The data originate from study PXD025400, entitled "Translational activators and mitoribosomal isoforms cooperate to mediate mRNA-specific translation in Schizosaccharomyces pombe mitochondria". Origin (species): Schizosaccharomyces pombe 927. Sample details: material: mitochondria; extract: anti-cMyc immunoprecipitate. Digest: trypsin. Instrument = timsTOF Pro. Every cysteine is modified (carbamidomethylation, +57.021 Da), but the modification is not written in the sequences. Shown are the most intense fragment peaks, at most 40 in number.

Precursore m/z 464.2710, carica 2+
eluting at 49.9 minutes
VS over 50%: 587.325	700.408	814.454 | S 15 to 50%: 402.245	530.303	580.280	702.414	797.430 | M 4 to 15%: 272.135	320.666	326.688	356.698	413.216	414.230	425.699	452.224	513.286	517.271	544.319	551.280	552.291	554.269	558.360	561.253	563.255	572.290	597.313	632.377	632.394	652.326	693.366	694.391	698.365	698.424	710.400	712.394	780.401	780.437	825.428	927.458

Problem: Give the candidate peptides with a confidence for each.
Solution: INIGQLNR
Reliability: 99%

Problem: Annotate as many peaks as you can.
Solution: 272.14 y2-17, 402.25 y3, 413.22 internal NIGQ, 530.30 y4, 587.33 y5, 700.41 y6, 797.43 y7-17, 814.45 y7
Another precursor seems to contribute: FSIQYNR, 2+, precursor 464.24. Ions: 452.22 y3, 580.28 y4, 693.37 y5, 780.40 y6